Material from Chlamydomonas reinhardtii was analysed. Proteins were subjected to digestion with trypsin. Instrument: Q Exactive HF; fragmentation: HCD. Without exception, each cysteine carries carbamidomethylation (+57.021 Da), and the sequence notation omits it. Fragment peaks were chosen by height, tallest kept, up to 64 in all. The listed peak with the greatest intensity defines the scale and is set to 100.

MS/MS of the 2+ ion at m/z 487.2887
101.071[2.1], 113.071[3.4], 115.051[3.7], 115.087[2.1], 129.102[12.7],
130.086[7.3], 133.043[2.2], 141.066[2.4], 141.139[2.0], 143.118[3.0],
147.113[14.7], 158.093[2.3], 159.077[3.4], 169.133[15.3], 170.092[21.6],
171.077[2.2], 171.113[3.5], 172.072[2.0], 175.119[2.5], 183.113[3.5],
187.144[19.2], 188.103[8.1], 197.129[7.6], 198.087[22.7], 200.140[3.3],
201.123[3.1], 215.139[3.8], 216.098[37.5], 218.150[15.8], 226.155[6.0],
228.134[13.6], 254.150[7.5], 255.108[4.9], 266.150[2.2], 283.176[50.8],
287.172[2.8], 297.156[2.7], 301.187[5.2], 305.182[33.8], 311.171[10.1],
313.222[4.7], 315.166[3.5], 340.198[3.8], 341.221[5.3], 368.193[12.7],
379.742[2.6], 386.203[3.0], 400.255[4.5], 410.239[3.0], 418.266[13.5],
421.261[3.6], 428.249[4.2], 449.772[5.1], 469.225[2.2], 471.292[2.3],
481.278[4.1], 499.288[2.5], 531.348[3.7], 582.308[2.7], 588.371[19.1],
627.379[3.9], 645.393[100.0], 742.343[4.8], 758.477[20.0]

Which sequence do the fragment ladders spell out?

Precursor m/z 487.2887, charge 2+, neutral mass 972.563 Da.

The y series goes from the C-terminus, and its starting value is water plus a proton (19.018):
y1 147.113: +128.095 = K
y2 218.150: +71.037 = A
y3 305.182: +87.032 = S
y4 418.266: +113.084 = L/I
y5 531.348: +113.082 = L/I
y6 588.371: +57.023 = G
y7 645.393: +57.022 = G
y8 758.477: +113.084 = L/I
Gap from the last y ion to MH+: 215.09 = possibly N + T, or Q + S (order not shown)

Series: b; read from: N-terminus; start: a proton (1.007):
b? 115.051: +114.044 = tentatively N, or G + G
b? 216.098: +101.047 = T
b? 386.203: +170.105 = possibly A + V, or G + L/I (order not shown)

Sequence with mass gaps: (114.044 Da)TLGGLLSAK. Each L may be isoleucine.

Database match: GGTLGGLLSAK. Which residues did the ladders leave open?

The gap of 114.044 is GG, calculated 114.043.
Calculated mass 972.560 Da; observed 972.563 Da.

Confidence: almost certain
Peak annotations: y7 (645.393), b3 (216.098), y3 (305.182), b3-H2O (198.087), y8 (758.477), TL-CO internal (187.144), y6 (588.371), y2 (218.150), y1 (147.113), LGG internal (228.134), y4 (418.266), y1-H2O (129.102), b5-H2O (368.193), b4-H2O (311.171), a3 (188.103), TL-H2O internal (197.129), y1-NH3 (130.086), LGGL internal (341.221), y10-H2O++ (449.772), y4-H2O (400.255), y7-H2O (627.379), TL internal (215.139), y5 (531.348), b2 (115.051), y9-H2O++ (421.261), LG internal (171.113), GT internal (159.077), y2-H2O (200.140), y2-NH3 (201.123), b5 (386.203), LG-CO internal (143.118), y3-H2O (287.172), y8++ (379.742), GT-H2O internal (141.066)